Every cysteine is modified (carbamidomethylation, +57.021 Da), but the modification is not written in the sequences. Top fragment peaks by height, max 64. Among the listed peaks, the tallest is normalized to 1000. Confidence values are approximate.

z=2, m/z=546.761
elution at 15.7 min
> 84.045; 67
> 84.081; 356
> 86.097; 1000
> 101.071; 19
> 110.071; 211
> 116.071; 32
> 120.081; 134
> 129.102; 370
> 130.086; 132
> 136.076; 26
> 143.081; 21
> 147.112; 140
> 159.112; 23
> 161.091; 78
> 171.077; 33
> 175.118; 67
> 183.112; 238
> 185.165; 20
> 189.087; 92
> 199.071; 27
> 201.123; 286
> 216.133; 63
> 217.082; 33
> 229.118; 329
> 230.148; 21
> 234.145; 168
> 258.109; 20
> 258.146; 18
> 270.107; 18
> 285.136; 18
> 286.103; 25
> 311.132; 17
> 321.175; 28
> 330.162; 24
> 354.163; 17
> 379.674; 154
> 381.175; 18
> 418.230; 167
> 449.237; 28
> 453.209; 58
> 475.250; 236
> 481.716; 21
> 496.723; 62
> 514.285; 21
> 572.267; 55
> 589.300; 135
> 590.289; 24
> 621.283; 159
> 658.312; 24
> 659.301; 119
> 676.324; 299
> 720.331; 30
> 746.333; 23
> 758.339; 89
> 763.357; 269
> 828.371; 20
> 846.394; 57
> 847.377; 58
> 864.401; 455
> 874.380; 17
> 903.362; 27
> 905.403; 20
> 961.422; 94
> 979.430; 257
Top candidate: LDTSSNGPSSK (99%)
Mods: none
Molecular formula: C43H73N13O20
Matched intensity: 74%
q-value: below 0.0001
Protein: Microtubule-associated protein futsch,Electromotor neuron-associated protein 2 (MEDL_48354, A0A8S3TQ29)
Protein positions: 1241-1251
Fragment ions: 147.112 [y1], 234.145 [y2], 321.175 [y3], 418.230 [y4], 475.250 [y5], 676.324 [y7], 763.357 [y8], 864.401 [y9], 979.430 [y10], 229.118 [b2], 330.162 [b3], 129.102 [y1-H2O], 130.086 [y1-NH3], 216.133 [y2-H2O], 572.267 [y6-NH3], 658.312 [y7-H2O], 659.301 [y7-NH3], 746.333 [y8-NH3], 846.394 [y9-H2O], 847.377 [y9-NH3], 961.422 [y10-H2O], 201.123 [a2], 161.091 [int. TS-CO], 171.077 [int. TS-H2O], 189.087 [int. TS], 199.071 [int. DT-H2O], 217.082 [int. DT], 84.081 [imm(K-NH3)], 86.097 [imm(L/I)]

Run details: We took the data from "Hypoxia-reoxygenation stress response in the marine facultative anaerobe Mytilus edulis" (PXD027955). The sample was taken from Mytilus edulis. For digestion, trypsin was used. The mass spectrometer used for acquisition was Q Exactive.